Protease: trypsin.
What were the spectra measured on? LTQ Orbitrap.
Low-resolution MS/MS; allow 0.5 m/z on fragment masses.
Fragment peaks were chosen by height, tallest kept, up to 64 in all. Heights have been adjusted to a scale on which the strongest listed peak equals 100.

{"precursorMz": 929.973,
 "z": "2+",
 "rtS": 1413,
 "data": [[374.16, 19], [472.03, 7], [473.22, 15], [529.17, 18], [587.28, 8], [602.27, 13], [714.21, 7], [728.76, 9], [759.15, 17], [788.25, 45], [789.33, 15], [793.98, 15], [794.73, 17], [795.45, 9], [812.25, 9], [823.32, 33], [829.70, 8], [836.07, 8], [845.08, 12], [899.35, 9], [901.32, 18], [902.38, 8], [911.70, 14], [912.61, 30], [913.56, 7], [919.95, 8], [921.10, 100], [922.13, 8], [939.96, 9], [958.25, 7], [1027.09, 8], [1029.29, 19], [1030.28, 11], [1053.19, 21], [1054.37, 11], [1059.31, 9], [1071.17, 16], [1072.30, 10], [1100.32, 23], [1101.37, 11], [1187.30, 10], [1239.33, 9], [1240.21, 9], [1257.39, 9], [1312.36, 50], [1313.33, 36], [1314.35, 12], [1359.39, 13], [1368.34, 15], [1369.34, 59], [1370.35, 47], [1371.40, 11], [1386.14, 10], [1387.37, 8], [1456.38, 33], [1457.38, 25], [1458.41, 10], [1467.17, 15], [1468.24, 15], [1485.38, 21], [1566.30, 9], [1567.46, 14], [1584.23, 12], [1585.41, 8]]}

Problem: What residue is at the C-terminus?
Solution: K, lysine.

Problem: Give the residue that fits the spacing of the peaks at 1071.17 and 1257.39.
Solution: Subtraction gives 186.22, which matches the residue mass of tryptophan (W) (186.08).

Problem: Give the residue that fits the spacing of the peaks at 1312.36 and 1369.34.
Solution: The residue matching the gap of 56.98 is glycine (G), residue mass 57.02.

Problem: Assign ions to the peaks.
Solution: 374.16 -> y3; 473.22 -> y4; 602.27 -> y5; 788.25 -> y6; 901.32 -> y7; 1029.29 -> y8; 1100.32 -> y9; 1312.36 -> y11; 1369.34 -> y12; 1456.38 -> y13; 728.76 -> y13++; 759.15 -> b8; 958.25 -> b10; 1071.17 -> b11; 1257.39 -> b12; 1485.38 -> b14; 472.03 -> b5-H2O; 529.17 -> b6-H2O; 1053.19 -> b11-H2O; 1239.33 -> b12-H2O; 1368.34 -> b13-H2O; 1567.46 -> b15-NH3; 921.10 -> prec-H2O++; 789.33 -> y6 13C; 902.38 -> y7 13C; 1030.28 -> y8 13C; 1054.37 -> b11-H2O 13C; 1072.30 -> b11 13C; 1101.37 -> y9 13C; 1240.21 -> b12-H2O 13C; 1313.33 -> y11 13C; 1370.35 -> y12 13C; 1457.38 -> y13 13C

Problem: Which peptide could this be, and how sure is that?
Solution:
1) LGTMSGPDAQIWEVVQK (99%)

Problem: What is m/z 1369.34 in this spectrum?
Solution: The ion y12 accounts for m/z 1369.34: the last 12 residues (GPDAQIWEVVQK), charge 1+.

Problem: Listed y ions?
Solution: y3, y4, y5, y6, y7, y8, y9, y11, y12 and y13.

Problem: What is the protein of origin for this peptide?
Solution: Lipoprotein (C0Q88_01545, A0A2N4TUS4, Ralstonia pickettii), residues 32 to 48 (shared; other genes: 1).

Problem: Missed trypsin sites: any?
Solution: No site was missed.